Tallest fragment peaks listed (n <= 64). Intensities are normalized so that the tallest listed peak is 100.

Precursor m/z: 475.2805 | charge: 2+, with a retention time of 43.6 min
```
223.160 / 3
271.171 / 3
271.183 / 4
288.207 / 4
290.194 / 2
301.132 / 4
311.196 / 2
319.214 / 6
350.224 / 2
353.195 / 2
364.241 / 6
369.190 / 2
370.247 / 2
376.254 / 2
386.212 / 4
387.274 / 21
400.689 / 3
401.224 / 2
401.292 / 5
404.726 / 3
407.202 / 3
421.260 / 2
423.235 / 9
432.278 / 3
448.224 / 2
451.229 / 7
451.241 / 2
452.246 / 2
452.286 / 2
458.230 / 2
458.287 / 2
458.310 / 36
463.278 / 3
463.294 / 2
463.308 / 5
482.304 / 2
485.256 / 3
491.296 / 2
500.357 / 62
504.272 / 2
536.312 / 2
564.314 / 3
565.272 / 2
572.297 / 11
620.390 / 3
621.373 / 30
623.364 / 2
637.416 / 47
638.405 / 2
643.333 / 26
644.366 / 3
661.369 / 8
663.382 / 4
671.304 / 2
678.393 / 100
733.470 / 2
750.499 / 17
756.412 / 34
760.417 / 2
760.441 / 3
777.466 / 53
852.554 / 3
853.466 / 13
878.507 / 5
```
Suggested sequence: ATVGYGILR
Probability correct: 99%
Modifications: none
Calculated monoisotopic mass: 948.5393 Da
Error: +7.6 ppm
Explained intensity: 40%
Bonds covered: 7 of 8
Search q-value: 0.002
Source protein: Isoaspartyl peptidase/L-asparaginase (ASRGL1, Q7L266)
Location: 31-39
Protein's organism: Homo sapiens
Neutral mass: 948.546 Da
Stretches of unproven order: L8-R9
Fragment annotation: 288.207 y2+ +LR, 401.292 y3+ +I, 458.310 y4+ +G, 621.373 y5+ +Y, 678.393 y6+ +G, 777.466 y7+ +V, 878.507 y8+ +T, 271.171 y2-NH3+, 661.369 y6-NH3+, 760.441 y7-NH3+

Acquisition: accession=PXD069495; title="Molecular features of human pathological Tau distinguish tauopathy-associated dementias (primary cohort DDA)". Organism: Homo sapiens. Experimental condition: material: cerebral cortex; clinical group: Alzheimer disease; extract: sarkosyl-insoluble fraction. Proteins were digested with trypsin. Acquisition was done on timsTOF Pro.